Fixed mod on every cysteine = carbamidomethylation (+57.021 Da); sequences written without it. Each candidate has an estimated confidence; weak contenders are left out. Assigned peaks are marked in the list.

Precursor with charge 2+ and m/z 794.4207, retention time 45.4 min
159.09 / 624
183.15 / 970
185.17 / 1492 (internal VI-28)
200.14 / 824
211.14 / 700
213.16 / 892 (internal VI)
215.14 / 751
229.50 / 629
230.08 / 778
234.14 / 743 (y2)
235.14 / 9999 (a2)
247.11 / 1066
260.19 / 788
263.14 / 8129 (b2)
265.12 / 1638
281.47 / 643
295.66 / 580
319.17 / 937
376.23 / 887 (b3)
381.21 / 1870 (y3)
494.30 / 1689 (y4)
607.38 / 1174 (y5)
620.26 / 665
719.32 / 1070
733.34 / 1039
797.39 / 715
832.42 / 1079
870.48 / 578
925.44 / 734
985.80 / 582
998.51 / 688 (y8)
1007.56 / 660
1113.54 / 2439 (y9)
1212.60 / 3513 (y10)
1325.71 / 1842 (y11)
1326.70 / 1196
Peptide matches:
1. YVIVDEFDLLFSK	99%
PTMs: none
Formula: C77H114N14O22
Calculated monoisotopic mass: 1586.8232 Da
Precursor mass error: +2.3 ppm
Backbone bonds with an ion: 8 of 12
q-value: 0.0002
Measured neutral mass: 1586.827 Da
Stretches of unproven order: Y1-V2, E6-D8, S12-K13

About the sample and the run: The sample: organism: Plasmodium falciparum; strain: NF54; extract: streptavidin pull-down of biotinylated proteins; method: nanoLC-MS/MS Orbitrap Exploris 480 DDA positive mode. Cleavage enzyme: trypsin. Ion dissociation was performed by HCD.